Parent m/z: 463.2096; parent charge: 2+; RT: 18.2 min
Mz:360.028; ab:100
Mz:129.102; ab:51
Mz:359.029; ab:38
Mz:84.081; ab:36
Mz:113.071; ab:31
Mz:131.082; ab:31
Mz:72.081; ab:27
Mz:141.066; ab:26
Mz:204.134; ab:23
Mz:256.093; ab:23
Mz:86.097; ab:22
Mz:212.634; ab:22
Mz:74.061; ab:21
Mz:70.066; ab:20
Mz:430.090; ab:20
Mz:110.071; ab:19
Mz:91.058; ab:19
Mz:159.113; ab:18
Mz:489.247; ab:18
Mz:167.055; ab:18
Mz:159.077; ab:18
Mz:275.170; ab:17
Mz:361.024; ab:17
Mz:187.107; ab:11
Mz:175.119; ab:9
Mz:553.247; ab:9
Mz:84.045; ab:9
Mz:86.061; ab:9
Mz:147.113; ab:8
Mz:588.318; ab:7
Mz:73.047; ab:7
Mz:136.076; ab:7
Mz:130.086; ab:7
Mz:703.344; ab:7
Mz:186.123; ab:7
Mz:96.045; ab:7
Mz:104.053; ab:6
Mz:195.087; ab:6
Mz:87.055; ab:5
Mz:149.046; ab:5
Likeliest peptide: GTDVM(ox)MAGK (70%) or GTDVMM(ox)AGK (30%)
Precursor neutral mass: 924.405 Da
Explained peaks (best match): 72.081: V immonium, 74.061: T immonium, 84.081: K-NH3 immonium, 104.053: M immonium, 129.102: y1-H2O, 130.086: y1-NH3, 131.082: a2, 141.066: b2-H2O, 147.113: y1, 159.077: b2, 186.123: y2-H2O, 187.107: y2-NH3, 204.134: y2, 256.093: b3-H2O, 275.170: y3, 489.247: y5-CH4SO, 553.247: y5, 588.318: y6-CH4SO, 703.344: y7-CH4SO

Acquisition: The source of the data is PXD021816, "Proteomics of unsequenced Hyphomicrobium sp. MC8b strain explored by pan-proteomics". The sample was obtained from Hyphomicrobium sp. MC8b. Recorded for this sample: strain: MC8b; material: cells; medium: mineral minimal medium; time: exponential phase; genome: PRJEB40967. Protein cleavage by trypsin. Spectra were acquired on Q Exactive HF.